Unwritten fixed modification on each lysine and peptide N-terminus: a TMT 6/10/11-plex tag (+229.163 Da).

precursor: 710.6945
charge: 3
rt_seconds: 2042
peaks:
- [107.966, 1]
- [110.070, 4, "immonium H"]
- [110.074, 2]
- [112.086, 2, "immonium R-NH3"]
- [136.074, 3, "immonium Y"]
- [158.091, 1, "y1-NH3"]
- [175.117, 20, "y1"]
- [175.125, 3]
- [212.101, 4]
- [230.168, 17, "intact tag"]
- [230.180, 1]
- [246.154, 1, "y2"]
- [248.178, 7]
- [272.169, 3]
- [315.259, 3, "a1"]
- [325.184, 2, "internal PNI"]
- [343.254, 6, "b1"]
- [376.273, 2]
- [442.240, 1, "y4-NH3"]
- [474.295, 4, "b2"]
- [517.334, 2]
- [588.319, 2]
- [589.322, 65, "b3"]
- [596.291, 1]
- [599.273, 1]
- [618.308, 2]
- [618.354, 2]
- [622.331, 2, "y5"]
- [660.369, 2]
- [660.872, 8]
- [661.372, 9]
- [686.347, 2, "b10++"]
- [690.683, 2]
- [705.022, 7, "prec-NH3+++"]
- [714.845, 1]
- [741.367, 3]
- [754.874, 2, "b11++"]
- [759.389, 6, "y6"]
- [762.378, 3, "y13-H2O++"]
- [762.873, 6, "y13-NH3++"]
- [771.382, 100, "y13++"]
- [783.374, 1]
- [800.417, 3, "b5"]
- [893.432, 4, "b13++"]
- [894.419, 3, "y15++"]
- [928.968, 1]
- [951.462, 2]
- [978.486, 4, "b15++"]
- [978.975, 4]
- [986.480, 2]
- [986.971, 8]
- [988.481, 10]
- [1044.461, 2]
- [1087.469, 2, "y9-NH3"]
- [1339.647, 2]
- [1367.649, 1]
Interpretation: IMDPNIIGHEHYNVAR with a sodium ion in place of a proton (+21.982 Da); the site is not settled - 0.90

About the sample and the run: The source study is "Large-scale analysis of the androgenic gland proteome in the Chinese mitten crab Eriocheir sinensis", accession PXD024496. The analysed material came from Eriocheir sinensis. Experimental condition: material: androgenic gland. Enzyme: trypsin. For these measurements the instrument was Q Exactive HF and fragmentation was done by HCD.